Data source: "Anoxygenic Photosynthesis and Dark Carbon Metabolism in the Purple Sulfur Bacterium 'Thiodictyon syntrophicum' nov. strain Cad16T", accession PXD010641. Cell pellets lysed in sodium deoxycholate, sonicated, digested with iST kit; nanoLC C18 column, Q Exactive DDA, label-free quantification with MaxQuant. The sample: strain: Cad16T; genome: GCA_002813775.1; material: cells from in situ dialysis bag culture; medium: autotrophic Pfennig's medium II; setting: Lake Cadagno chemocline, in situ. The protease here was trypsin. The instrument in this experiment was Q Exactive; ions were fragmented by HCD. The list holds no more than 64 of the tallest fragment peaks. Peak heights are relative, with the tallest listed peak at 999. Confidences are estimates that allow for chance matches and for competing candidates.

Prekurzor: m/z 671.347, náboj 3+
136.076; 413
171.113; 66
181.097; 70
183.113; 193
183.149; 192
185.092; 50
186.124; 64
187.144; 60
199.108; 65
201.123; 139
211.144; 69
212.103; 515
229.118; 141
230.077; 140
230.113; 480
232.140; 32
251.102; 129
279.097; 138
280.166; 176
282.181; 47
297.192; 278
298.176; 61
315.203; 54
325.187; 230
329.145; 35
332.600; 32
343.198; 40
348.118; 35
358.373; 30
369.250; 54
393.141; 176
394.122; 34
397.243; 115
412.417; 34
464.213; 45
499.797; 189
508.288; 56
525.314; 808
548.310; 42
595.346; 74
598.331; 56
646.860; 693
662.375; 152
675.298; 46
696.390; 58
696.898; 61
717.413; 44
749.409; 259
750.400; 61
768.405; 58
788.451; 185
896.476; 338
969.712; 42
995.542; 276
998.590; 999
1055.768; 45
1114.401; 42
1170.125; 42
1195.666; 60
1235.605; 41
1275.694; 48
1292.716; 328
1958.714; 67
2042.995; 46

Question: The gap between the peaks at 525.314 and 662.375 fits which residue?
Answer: The spacing of 137.061 matches histidine (H), whose residue mass is 137.059.

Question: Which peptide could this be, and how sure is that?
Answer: LDYDNVPTVVFSHPPVGR
Certainty: 99%

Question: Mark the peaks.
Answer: 232.140 (y2), 525.314 (y5), 662.375 (y6), 749.409 (y7), 896.476 (y8), 995.542 (y9), 1195.666 (y11), 598.331 (y11²⁺), 1292.716 (y12), 646.860 (y12²⁺), 696.390 (y13²⁺), 229.118 (b2), 508.288 (y5-NH3), 1275.694 (y12-NH3), 201.123 (a2), 280.166 (internal VPT-H2O), 298.176 (internal VPT), 329.145 (internal DNV), 393.141 (internal YDN), 394.122 (internal DYD), 397.243 (internal VPTV), 136.076 (imm. Y), 696.898 (y13²⁺ M+1)
Apparently also in the isolation window: GATIPIAVDVVTGK, charge 2, m/z 670.89; its peaks: 230.113 (b3), 343.198 (b4), 717.413 (y7), 788.451 (y8), 998.590 (y10)